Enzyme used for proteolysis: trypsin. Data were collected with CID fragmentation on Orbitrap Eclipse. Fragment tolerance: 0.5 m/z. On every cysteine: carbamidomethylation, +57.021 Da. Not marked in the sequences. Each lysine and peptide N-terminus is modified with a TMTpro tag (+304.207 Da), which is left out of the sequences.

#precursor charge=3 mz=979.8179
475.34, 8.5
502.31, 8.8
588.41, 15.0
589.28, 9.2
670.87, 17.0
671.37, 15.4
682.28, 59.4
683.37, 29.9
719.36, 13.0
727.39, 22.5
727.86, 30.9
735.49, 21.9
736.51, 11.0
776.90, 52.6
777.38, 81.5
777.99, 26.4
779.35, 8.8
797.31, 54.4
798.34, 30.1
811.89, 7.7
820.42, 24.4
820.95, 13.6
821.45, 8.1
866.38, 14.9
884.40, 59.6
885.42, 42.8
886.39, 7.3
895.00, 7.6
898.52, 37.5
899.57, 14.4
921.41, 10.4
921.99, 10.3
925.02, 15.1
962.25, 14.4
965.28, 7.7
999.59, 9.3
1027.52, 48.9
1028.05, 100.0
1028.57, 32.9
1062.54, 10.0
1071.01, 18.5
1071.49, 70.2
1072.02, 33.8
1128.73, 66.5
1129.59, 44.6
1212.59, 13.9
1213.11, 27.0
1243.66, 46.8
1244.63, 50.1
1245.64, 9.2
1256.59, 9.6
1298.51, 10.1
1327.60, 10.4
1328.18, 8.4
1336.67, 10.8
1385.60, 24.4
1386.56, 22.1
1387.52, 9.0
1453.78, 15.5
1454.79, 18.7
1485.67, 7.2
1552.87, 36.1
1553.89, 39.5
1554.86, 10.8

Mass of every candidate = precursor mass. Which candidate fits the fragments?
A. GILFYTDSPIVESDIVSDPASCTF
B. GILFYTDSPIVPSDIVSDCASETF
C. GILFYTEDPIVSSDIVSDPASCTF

Answer: C, GILFYTEDPIVSSDIVSDPASCTF.

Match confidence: 99%
Assigned peaks: b2 at 475.34, b3 at 588.41, b9++ at 670.87, y6 at 682.28, y6 isotope at 683.37, b10++ at 727.39, b4 at 735.49, b4 isotope at 736.51, y7-H2O at 779.35, y7 at 797.31, y7 isotope at 798.34, b12++ at 820.42, y8-H2O at 866.38, y8 at 884.40, y8 isotope at 885.42, b5 at 898.52, b5 isotope at 899.57, b14++ at 921.41, y9-H2O at 965.28, b6 at 999.59, b16++ at 1028.05, b17++ at 1071.49, b18++ or b7 at 1128.73, b20++ at 1213.11, b8 at 1243.66, b21++ at 1256.59, y12 at 1298.51, y13 at 1385.60, y13 isotope at 1386.56, b10 at 1453.78, b11 at 1552.87, b11 isotope at 1553.89